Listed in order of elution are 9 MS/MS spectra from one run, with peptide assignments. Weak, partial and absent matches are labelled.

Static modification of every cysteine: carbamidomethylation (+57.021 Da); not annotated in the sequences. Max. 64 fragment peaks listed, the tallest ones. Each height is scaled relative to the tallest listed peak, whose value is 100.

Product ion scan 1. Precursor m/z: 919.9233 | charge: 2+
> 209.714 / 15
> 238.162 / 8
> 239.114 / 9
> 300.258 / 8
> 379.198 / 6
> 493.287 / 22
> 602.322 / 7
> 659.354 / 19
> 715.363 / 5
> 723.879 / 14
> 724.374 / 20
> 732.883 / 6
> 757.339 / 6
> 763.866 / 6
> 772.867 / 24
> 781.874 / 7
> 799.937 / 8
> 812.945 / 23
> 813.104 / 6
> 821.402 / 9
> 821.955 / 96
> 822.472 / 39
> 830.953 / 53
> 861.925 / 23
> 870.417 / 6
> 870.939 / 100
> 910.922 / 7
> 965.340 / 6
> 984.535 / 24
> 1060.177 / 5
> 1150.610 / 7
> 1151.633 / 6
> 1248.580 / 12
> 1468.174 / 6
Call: THTTALAGR[Label:13C(6)]S[Phospho]PS[Phospho]PASGR[Label:13C(6)] (confidence 65%); or something unlisted (confidence 35%)
Interpreted peaks:
ion	m/z
y2 +GR[Label:13C(6)]	238.162
y5 +PAS	493.287
y7 +PS[Phospho]	757.339
b2 +TH	239.114
y4-NH3	379.198
y7-H3PO4	659.354
b10-H3PO4	984.535
b12-H3PO4	1248.580
precursor-H3PO4²⁺	870.939
precursor-H2O²⁺	910.922

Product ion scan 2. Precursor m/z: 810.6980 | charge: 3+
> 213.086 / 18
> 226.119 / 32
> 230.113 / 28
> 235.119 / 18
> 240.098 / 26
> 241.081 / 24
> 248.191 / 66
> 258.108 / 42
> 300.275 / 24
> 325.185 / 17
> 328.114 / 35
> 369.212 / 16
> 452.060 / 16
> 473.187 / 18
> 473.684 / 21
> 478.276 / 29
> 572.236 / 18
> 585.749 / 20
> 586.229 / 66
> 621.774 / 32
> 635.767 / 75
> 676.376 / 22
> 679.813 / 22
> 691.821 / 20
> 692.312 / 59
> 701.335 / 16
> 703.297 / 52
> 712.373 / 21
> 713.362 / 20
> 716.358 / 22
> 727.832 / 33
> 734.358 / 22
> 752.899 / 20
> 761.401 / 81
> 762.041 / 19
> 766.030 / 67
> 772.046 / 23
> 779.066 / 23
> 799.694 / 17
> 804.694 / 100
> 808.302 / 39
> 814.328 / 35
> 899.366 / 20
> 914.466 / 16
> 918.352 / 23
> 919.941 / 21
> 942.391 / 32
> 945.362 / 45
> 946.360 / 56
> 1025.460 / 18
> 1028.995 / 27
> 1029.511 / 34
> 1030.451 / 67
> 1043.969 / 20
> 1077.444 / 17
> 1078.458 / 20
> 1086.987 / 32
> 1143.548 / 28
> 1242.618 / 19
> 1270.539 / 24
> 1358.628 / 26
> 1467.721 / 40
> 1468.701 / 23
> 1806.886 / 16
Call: QESCSPHHPQVLAQQGSGSS[Phospho]PK[Label:2H(4)] (confidence 70%); or QESCSPHHPQVLAQQGSGS[Phospho]SPK[Label:2H(4)] (confidence 10%); or QESCSPHHPQVLAQQGS[Phospho]GSSPK[Label:2H(4)] (confidence 10%)
Interpreted peaks (first sequence):
ion	m/z
y2 +PK[Label:2H(4)]	248.191
y7	703.297
y10 +AQQ	1030.451
y11 +L	1143.548
y12 +V	1242.618
y14 +PQ	1467.721
y14²⁺	734.358
y17²⁺ +PHH	919.941
y20²⁺ +SCS	1086.987
b2 +QE	258.108
y8-NH3	814.328
y9-NH3	942.391
y18-H3PO4²⁺	914.466
b2-H2O	240.098
b2-NH3	241.081
b3-NH3	328.114
b7-H2O	808.302
b8-H2O	945.362
b8-NH3	946.360
b8-H2O²⁺	473.187
b8-NH3²⁺	473.684
b10-H2O²⁺	585.749
b10-NH3²⁺	586.229
b11-NH3	1270.539
b11-NH3²⁺	635.767
b12-H2O²⁺	691.821
b12-NH3²⁺	692.312
b13-NH3²⁺	727.832
a2	230.113
precursor-H2O³⁺	804.694
int PQ	226.119
int PH	235.119
int PQV	325.185

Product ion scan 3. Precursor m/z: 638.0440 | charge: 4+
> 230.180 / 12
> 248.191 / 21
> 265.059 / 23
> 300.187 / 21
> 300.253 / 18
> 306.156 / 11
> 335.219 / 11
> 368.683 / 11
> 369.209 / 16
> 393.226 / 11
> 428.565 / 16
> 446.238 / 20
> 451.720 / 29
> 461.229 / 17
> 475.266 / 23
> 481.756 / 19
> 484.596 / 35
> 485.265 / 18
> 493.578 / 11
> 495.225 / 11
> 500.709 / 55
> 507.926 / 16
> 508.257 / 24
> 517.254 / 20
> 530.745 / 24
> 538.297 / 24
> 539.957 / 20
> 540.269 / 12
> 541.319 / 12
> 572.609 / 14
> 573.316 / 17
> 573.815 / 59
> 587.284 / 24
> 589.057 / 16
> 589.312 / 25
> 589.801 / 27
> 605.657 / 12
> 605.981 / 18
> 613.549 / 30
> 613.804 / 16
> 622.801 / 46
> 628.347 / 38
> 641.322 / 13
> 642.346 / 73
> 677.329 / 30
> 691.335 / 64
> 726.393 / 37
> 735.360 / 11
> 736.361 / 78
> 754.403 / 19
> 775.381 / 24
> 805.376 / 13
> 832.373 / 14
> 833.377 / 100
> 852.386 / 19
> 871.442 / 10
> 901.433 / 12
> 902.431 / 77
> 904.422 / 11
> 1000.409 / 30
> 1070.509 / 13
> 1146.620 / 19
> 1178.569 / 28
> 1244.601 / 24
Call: R[Label:13C(6)]HS[Phospho]ASNLHALAHPAPS[Phospho]PGSCSPK[Label:2H(4)] (confidence 70%); or R[Label:13C(6)]HSAS[Phospho]NLHALAHPAPS[Phospho]PGSCSPK[Label:2H(4)] (confidence 25%)
Interpreted peaks (first sequence):
ion	m/z
y2 +PK[Label:2H(4)]	248.191
y3 +S	335.219
y7	736.361
y7²⁺	368.683
y9 +PS[Phospho]	1000.409
y9²⁺	500.709
b2 +R[Label:13C(6)]H	300.187
b7	852.386
b8²⁺ +H	495.225
b9²⁺ +A	530.745
b10²⁺ +L	587.284
b11 +A	1244.601
b11²⁺	622.801
b12²⁺ +H	691.335
b12³⁺	461.229
b13³⁺ +P	493.578
b14²⁺ +A	775.381
b14³⁺	517.254
y2-H2O	230.180
y8-H3PO4	805.376
y9-H3PO4	902.431
y9-H3PO4²⁺	451.720
b3-H3PO4	369.209
b6-H3PO4	641.322
b7-H3PO4	754.403
b8-H3PO4²⁺	446.238
b9-H3PO4²⁺	481.756
b10-H3PO4²⁺	538.297
b11-H3PO4	1146.620
b11-H3PO4²⁺	573.815
b11-H2O²⁺	613.804
b12-H3PO4²⁺	642.346
b14-H3PO4²⁺	726.393
precursor-H3PO4⁴⁺	613.549
int PS[Phospho]	265.059
int AHP	306.156
int HALA	393.226

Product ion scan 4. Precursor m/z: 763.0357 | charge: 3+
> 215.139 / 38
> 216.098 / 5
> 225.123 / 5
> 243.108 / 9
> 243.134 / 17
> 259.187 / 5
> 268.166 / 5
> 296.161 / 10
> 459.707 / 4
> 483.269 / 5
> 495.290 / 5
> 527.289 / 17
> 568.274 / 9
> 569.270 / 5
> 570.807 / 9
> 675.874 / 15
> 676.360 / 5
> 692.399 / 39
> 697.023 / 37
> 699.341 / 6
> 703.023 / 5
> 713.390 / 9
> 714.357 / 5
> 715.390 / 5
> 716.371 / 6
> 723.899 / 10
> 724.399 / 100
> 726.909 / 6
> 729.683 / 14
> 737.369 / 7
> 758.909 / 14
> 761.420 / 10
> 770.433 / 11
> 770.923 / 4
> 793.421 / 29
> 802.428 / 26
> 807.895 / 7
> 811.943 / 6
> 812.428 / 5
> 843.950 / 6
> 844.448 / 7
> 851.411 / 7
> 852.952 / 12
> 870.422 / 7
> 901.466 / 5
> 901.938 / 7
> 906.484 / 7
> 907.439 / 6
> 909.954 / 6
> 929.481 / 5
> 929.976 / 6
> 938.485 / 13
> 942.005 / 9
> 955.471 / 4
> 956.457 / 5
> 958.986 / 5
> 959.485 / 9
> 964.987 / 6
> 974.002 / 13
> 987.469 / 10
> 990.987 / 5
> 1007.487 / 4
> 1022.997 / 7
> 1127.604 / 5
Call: ELAGNTSS[Phospho]PPLSPGR[Label:13C(6)]PSPM[Oxidation]QR[Label:13C(6)] (confidence 99%)
Interpreted peaks:
ion	m/z
y6	737.369
y9²⁺ +PGR[Label:13C(6)]	527.289
y10²⁺ +S	570.807
y12²⁺ +PL	675.874
y13²⁺ +P	724.399
y14²⁺ +S[Phospho]	807.895
y15²⁺ +S	851.411
y16²⁺ +T	901.938
y18²⁺ +GN	987.469
y19²⁺ +A	1022.997
b2 +EL	243.134
y9-CH4SO²⁺	495.290
y13-CH4SO²⁺	692.399
y13-H2O²⁺	715.390
y14-H3PO4²⁺	758.909
y15-H3PO4²⁺	802.428
y16-H3PO4²⁺	852.952
y18-CH4SO²⁺	955.471
y19-H3PO4²⁺	974.002
y19-CH4SO²⁺	990.987
b2-H2O	225.123
b3-H2O	296.161
b6-H2O	568.274
b18-H2O²⁺	907.439
a2	215.139
int NT	216.098
int AGN	243.108

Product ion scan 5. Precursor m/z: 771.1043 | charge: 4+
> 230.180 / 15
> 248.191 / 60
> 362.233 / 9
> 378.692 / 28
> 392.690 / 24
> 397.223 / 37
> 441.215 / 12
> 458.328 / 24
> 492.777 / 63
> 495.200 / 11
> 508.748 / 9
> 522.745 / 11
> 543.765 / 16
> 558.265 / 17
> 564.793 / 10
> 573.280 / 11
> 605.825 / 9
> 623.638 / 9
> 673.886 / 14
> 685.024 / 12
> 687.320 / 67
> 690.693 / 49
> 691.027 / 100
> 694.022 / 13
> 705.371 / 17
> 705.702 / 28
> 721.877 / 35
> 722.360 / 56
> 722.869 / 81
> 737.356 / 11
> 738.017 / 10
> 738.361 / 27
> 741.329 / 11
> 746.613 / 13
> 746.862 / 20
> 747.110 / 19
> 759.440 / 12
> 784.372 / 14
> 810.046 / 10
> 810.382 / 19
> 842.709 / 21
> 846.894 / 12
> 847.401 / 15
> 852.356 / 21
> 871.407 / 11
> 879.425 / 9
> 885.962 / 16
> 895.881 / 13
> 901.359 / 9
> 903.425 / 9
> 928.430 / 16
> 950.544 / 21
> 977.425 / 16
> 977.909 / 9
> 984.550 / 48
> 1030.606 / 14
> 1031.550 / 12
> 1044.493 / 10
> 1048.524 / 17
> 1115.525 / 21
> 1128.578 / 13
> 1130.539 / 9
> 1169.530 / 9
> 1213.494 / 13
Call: YR[Label:13C(6)]EYS[Phospho]PPYAPSHQQYPPSHAT[Phospho]PLPK[Label:2H(4)] (confidence 70%); or YR[Label:13C(6)]EYS[Phospho]PPYAPSHQQYPPS[Phospho]HATPLPK[Label:2H(4)] (confidence 20%)
Interpreted peaks (first sequence):
ion	m/z
y2 +PK[Label:2H(4)]	248.191
y4 +PL	458.328
y10	1128.578
y10²⁺	564.793
y16³⁺	623.638
b9	1213.494
b14²⁺	895.881
b15²⁺ +Y	977.425
y2-H2O	230.180
y10-H3PO4	1030.606
y16-H3PO4²⁺	885.962
b5-H3PO4	687.320
b6-H3PO4	784.372
b6-H3PO4²⁺	392.690
b7-H3PO4²⁺	441.215
b8-H3PO4	1044.493
b8-H3PO4²⁺	522.745
b9-H3PO4	1115.525
b9-H3PO4²⁺	558.265
b14-H3PO4²⁺	846.894
b15-H3PO4²⁺	928.430
precursor-H3PO4⁴⁺	746.613
int PSHQQY	741.329
precursor-H3PO4⁴⁺ 13C	746.862
precursor-H3PO4⁴⁺ 13C2	747.110
b14-H3PO4²⁺ 13C	847.401

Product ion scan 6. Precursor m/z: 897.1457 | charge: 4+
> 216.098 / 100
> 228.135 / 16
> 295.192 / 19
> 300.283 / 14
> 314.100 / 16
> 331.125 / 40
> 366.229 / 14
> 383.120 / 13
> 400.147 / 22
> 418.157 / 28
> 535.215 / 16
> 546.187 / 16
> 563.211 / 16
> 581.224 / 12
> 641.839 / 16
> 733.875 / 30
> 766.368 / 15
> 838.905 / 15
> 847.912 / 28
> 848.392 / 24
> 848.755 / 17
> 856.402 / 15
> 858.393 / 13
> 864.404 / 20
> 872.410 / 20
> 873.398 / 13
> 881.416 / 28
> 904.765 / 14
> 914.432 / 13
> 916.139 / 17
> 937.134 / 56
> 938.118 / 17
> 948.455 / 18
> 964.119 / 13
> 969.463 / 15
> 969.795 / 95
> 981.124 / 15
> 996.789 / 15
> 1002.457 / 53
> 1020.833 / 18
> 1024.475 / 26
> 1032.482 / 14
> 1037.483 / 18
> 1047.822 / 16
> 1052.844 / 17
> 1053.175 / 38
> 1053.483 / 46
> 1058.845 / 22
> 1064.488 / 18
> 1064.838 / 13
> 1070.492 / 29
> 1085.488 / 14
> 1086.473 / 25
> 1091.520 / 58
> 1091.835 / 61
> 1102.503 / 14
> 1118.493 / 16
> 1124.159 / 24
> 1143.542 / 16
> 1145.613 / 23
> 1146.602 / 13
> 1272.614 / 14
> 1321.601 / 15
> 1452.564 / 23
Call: SQDSYPVS[Phospho]PR[Label:13C(6)]PFSS[Phospho]PSM[Oxidation]SPSHGMNIHNLASGK[Label:2H(4)] (confidence 25%); or SQDSYPVS[Phospho]PR[Label:13C(6)]PFSSPSM[Oxidation]S[Phospho]PSHGMNIHNLASGK[Label:2H(4)] (confidence 20%); or SQDSYPVSPR[Label:13C(6)]PFSS[Phospho]PSM[Oxidation]S[Phospho]PSHGMNIHNLASGK[Label:2H(4)] (confidence 10%); or SQDSYPVS[Phospho]PR[Label:13C(6)]PFSSPS[Phospho]M[Oxidation]SPSHGMNIHNLASGK[Label:2H(4)] (confidence 5%); or something unlisted (confidence 40%)
Interpreted peaks (first sequence):
ion	m/z
y3 +SGK[Label:2H(4)]	295.192
y4 +A	366.229
y11	1145.613
y12²⁺ +H	641.839
y14²⁺ +PS	733.875
y24²⁺	1321.601
y24³⁺	881.416
y27³⁺ +PVS[Phospho]	1002.457
y30³⁺ +DSY	1124.159
b2 +SQ	216.098
b3 +D	331.125
b4 +S	418.157
b5 +Y	581.224
y24-H3PO4²⁺	1272.614
b3-NH3	314.100
b4-H2O	400.147
b5-H2O	563.211

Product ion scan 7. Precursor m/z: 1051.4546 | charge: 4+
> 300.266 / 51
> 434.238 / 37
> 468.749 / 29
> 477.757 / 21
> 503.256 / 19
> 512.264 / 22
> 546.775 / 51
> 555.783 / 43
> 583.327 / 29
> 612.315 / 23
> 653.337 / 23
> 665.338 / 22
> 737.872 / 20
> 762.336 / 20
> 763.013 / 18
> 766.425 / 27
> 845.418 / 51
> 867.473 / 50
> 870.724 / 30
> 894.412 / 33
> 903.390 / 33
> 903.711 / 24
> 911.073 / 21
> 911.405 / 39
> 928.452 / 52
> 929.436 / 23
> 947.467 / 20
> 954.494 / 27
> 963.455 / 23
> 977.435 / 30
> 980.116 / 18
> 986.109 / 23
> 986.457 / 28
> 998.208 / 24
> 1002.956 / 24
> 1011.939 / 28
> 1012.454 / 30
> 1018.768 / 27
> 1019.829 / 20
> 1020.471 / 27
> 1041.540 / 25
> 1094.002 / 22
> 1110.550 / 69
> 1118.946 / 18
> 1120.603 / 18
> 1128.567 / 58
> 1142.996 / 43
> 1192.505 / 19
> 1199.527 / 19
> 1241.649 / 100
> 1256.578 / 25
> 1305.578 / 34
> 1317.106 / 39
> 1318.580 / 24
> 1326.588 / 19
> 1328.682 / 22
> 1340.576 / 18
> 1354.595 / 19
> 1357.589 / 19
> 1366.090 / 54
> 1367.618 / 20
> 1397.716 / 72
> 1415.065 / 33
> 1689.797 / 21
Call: RPPSQSLTSSSLSS[Phospho]PDIFDS[Phospho]PS[Phospho]PEEDKEEHISLAHR (confidence 85%); or something unlisted (confidence 15%)
Interpreted peaks:
ion	m/z
y5	583.327
y14	1689.797
y14²⁺	845.418
y16²⁺ +PS[Phospho]	977.435
y22³⁺	903.390
b6	653.337
b7 +L	766.425
b8 +T	867.473
b8²⁺	434.238
b9 +S	954.494
b9²⁺	477.757
b10 +S	1041.540
b11 +S	1128.567
b12 +L	1241.649
b13 +S	1328.682
y16-H3PO4²⁺	928.452
y17-H3PO4²⁺	1011.939
y19-H3PO4²⁺	1142.996
y20-H3PO4²⁺	1199.527
y22-H3PO4²⁺	1305.578
b9-H2O²⁺	468.749
b10-H2O²⁺	512.264
b11-H2O	1110.550
b11-H2O²⁺	555.783
b12-H2O²⁺	612.315
b14-H3PO4	1397.716

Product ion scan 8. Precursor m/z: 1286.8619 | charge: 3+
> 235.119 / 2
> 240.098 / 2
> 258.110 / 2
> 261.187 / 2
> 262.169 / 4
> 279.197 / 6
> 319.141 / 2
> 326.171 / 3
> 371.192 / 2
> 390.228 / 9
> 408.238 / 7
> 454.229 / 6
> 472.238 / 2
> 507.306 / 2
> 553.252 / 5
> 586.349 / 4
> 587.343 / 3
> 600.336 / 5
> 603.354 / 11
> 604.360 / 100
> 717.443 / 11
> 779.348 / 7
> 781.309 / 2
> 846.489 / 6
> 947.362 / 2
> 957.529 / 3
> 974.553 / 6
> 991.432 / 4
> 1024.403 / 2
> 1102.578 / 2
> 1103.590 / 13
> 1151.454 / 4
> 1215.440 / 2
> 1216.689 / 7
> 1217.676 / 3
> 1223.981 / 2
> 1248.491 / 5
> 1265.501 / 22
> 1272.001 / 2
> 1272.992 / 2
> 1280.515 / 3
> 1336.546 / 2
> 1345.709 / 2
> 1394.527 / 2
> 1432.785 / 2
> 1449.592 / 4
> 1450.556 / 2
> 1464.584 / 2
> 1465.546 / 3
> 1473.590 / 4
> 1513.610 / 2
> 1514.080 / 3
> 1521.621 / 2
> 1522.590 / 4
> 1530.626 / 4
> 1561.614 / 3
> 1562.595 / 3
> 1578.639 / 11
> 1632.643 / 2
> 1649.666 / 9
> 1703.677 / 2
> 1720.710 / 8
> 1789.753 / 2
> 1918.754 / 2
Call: NGFPHPEPDCNPSEAAS[Phospho]EES[Phospho]NSEIEQEIPVEQK[Label:2H(4)] (confidence 40%); or NGFPHPEPDCNPSEAAS[Phospho]EESNS[Phospho]EIEQEIPVEQK[Label:2H(4)] (confidence 30%); or NGFPHPEPDCNPSEAASEES[Phospho]NS[Phospho]EIEQEIPVEQK[Label:2H(4)] (confidence 25%)
Interpreted peaks (first sequence):
ion	m/z
y2 +QK[Label:2H(4)]	279.197
y3 +E	408.238
y4 +V	507.306
y5 +P	604.360
y6 +I	717.443
y7 +E	846.489
y8 +Q	974.553
y9 +E	1103.590
y10 +I	1216.689
y11 +E	1345.709
b3 +NGF	319.141
b5 +PH	553.252
b7 +PE	779.348
b9 +PD	991.432
b10 +C	1151.454
b11 +N	1265.501
b13 +PS	1449.592
b14 +E	1578.639
b15 +A	1649.666
b16 +A	1720.710
y2-H2O	261.187
y2-NH3	262.169
y3-H2O	390.228
y5-H2O	586.349
y5-NH3	587.343
y8-NH3	957.529
y10-NH3²⁺	600.336
b11-NH3	1248.491
b14-NH3	1561.614
b14-NH3²⁺	781.309
b15-NH3	1632.643
b16-NH3	1703.677
b17-H3PO4	1789.753
b18-H3PO4	1918.754
b19-H3PO4²⁺	1024.403
b27-H3PO4²⁺	1522.590
int PH	235.119
int EQ-H2O	240.098
int EQ	258.110
int PVE	326.171
int IEQ	371.192
int PVEQ	454.229

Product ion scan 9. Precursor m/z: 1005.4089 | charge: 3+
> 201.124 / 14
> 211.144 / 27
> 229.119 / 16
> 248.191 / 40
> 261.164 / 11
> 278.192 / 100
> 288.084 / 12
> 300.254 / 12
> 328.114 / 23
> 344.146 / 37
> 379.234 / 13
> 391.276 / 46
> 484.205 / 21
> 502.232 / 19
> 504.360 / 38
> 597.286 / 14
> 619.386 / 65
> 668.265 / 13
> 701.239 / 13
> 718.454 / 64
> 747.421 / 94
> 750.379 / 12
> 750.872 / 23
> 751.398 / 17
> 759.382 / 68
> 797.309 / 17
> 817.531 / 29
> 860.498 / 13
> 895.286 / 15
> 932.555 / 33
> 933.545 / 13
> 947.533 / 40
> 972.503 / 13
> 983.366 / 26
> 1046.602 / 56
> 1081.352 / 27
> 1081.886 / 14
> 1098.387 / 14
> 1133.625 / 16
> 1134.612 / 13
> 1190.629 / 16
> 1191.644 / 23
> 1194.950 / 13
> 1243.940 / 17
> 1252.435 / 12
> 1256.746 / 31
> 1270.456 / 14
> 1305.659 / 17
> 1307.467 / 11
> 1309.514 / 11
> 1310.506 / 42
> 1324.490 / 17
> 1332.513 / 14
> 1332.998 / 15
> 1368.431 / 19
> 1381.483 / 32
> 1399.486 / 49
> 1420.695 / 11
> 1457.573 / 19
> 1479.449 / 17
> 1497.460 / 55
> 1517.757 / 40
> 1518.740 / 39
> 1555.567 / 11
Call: HS[Phospho]TSGTDEGEDGDEPDDGSNDVVDLLPR[Label:13C(6)] (confidence 35%); or HSTS[Phospho]GTDEGEDGDEPDDGSNDVVDLLPR[Label:13C(6)] (confidence 30%); or HSTSGT[Phospho]DEGEDGDEPDDGSNDVVDLLPR[Label:13C(6)] (confidence 15%); or HST[Phospho]SGTDEGEDGDEPDDGSNDVVDLLPR[Label:13C(6)] (confidence 15%)
Interpreted peaks (first sequence):
ion	m/z
y2 +PR[Label:13C(6)]	278.192
y3 +L	391.276
y4 +L	504.360
y5 +D	619.386
y6 +V	718.454
y7 +V	817.531
y8 +D	932.555
y9 +N	1046.602
y10 +S	1133.625
y11 +G	1190.629
y12 +D	1305.659
y13 +D	1420.695
y14 +P	1517.757
y14²⁺	759.382
b8	895.286
b10 +GE	1081.352
b13 +DGD	1368.431
b14 +E	1497.460
y2-NH3	261.164
y14-H2O²⁺	750.379
y14-NH3²⁺	750.872
b7-H3PO4	668.265
b8-H3PO4	797.309
b10-H3PO4	983.366
b11-H3PO4	1098.387
b13-H3PO4	1270.456
b14-H3PO4	1399.486
b14-H2O	1479.449
int DL-CO	201.124
int LP	211.144
int DL	229.119
int DGD	288.084
int PDD	328.114

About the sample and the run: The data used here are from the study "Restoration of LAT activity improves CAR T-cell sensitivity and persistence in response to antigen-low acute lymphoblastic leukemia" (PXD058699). Sample organism: Homo sapiens. Sample conditions: strain: Jurkat (CD22BBz CAR clone) co-incubated with NALM6; material: cells; time: 15 min co-incubation; extract: phosphopeptides (TiO2 and Fe-NTA enrichment); fraction: high pH fraction 5. Protease: trypsin. Acquisition: HCD on Q Exactive HF-X.